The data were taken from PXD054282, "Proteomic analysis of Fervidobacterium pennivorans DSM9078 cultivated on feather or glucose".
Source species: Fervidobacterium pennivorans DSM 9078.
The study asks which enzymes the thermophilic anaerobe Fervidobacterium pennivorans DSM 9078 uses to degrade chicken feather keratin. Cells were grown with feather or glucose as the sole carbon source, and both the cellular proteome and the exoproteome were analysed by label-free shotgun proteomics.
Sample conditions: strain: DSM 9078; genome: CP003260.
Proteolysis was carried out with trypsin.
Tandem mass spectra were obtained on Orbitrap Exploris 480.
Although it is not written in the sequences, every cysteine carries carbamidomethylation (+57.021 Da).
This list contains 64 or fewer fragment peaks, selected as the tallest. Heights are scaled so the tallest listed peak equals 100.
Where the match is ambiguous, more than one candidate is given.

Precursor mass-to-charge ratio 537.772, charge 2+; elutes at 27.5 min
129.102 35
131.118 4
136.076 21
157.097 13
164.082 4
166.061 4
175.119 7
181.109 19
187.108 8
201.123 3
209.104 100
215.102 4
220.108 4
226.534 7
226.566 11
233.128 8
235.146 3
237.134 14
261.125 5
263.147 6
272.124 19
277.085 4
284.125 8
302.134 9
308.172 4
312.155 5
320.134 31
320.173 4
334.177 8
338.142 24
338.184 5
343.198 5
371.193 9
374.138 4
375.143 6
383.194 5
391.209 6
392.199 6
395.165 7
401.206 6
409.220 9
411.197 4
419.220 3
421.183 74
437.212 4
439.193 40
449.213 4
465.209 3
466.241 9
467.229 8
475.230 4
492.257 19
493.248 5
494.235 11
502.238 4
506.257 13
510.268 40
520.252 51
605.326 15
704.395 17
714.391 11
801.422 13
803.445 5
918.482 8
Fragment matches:
175.119: y1
714.391: y6
801.422: y7
Sequences that fit:
* LCSPSLNQR | 40%